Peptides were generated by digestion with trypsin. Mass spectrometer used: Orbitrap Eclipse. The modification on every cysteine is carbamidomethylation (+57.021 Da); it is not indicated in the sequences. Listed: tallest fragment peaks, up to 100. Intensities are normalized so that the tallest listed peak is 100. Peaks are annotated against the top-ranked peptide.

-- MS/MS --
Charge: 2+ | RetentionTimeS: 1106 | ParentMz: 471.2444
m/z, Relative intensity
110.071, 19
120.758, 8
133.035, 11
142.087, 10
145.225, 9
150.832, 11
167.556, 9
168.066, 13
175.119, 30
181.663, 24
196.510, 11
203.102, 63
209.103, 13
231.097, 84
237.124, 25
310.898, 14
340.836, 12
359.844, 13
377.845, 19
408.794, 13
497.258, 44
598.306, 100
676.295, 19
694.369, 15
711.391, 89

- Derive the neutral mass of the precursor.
  First m/z − 1.00728, then × 2: 940.474 Da.

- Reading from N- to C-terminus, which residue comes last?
  Arginine, R.

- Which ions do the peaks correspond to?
  y(1) +R (175.119); y(4) +GQH (497.258); y(5) +T (598.306); y(6) +L (711.391); b(2) +TE (231.097); y(6)-17 (694.369); a(2) (203.102); Imm-H (110.071)

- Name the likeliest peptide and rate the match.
  TELTGQHR
ID confidence: 99%

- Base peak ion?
  The identity of the m/z 598.306 peak is y(5): the last 5 residues (TGQHR), charge 1+.